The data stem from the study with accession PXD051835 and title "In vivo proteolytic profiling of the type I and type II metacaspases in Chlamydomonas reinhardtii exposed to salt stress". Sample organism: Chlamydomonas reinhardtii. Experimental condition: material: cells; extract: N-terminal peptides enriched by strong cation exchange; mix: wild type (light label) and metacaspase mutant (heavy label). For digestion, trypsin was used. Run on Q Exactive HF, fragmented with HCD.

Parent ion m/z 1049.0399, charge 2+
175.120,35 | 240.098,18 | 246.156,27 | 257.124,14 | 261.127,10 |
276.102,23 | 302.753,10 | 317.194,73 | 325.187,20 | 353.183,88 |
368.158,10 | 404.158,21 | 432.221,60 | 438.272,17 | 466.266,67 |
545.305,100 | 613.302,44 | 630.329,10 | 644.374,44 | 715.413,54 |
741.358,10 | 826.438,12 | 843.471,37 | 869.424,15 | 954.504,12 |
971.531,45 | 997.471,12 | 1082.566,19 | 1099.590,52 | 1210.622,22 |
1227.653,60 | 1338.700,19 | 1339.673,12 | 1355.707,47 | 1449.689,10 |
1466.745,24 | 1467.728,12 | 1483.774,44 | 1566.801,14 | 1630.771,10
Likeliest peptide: QQLLMQQQQQQAVLDAAR
How sure: 99%
Formula: C87H149N29O29S
Precursor error: -6.9 ppm
Bonds covered: 14 of 17
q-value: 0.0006
Observed mass: 2096.065 Da
Order not fixed by the main ion series: L3-M5
Identified fragments: 545.305 y(5), 353.183 b(3)-17, 317.194 y(3), 466.266 b(4)-17, 1227.653 y(11), 432.221 y(4), 715.413 y(7), 1099.590 y(10), 1355.707 y(12), 971.531 y(9), 644.374 y(6), 1483.774 y(13), 843.471 y(8), 175.120 y(1), 246.156 y(2), 1466.745 y(13)-17, 1210.622 y(11)-17, 1082.566 y(10)-17, 240.098 b(2)-17, 257.124 b(2), 954.504 y(9)-17, 826.438 y(8)-17